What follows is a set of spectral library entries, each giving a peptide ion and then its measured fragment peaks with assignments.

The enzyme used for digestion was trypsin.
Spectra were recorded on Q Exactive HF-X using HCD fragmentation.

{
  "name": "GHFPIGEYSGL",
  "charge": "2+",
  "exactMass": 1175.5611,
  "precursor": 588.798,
  "Mz": [136.078,189.126,169.136,129.104,132.104,143.120,738.368,342.160,120.083,215.142,175.122,187.147,197.131,979.572,147.115,195.091,276.160,158.095,901.430,859.464,171.115,978.565,760.395,990.511,130.089,186.090,145.063,104.055,185.168,102.057,201.127,590.829,110.073,544.339,173.131,892.527,552.300,285.161,317.131,172.075,260.201,101.073,541.292,571.337,359.210,1081.584,200.142,251.106,199.183,258.151,157.136,961.523,397.214,187.074,988.466,391.241,749.427,873.433,1045.494,437.220,609.324,213.090,1078.651,439.221],
  "i": [999,706,665,635,555,506,478,477,468,457,454,425,408,380,317,301,280,260,241,233,211,204,199,186,186,181,172,170,166,166,165,165,164,161,156,152,147,147,145,145,139,137,135,133,132,130,127,124,120,117,116,113,112,112,108,107,106,104,102,102,100,98,96,92],
  "ann": ["imm. Y","y2","","","y1","","b7","b3","imm. F","","","","","","","b2","y3","","b8","","y2-H2O","","","","","","","","","imm. E","","","imm. H","","","","b5","","","","","","","","","","","","","y3-H2O","","","internal-PIGE","","b9","","","a8","b10","","b6","","","y4"]
}
How sure: 0.99

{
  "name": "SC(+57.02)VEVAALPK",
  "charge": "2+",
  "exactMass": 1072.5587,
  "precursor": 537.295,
  "Mz": [248.074,244.169,105.068,826.515,727.445,256.133,134.995,213.036,598.401,220.078,499.331,484.283,371.197,470.268,357.255,129.104,347.143,249.054,131.083,232.115,226.158,147.115,583.355,120.013,428.293,476.188,408.015,229.122,136.078,353.187,120.083,242.154,300.945,456.289,201.127,709.438,260.109,130.088,740.375,300.161,355.241,493.777,389.154,196.008,157.063,161.095,328.192,385.215,256.168,110.074,399.230,175.122,471.277,272.012,555.360,133.045,231.048,282.150,442.273,715.424,327.245,466.273,714.427,512.317],
  "i": [999,911,888,645,628,379,372,349,267,260,216,207,201,155,153,150,132,131,123,116,107,106,102,102,99,92,86,79,77,68,61,60,57,55,54,53,50,50,47,47,46,42,42,41,37,36,36,36,32,32,32,31,31,30,30,29,29,29,29,28,28,28,25,25],
  "ann": ["b2","y2","","y8","y7","","","","y6","a2","y5","","internal-EVAA","","y3","y1-H2O","b3","","","internal-C(+57.02)V-CO","y2-H2O","y1","","","y4","b4","","internal-VE","","","","internal-VAA","","","internal-VE-CO","y7-H2O","internal-C(+57.02)V","y1-NH3","","internal-EVA","internal-VAAL","y9 2+","internal-C(+57.02)VE","","","","internal-VEV","","internal-AAL","","internal-VEVA","","","","","imm. C(cam)","","internal-EVA-H2O","","","","","",""]
}
How sure: 0.99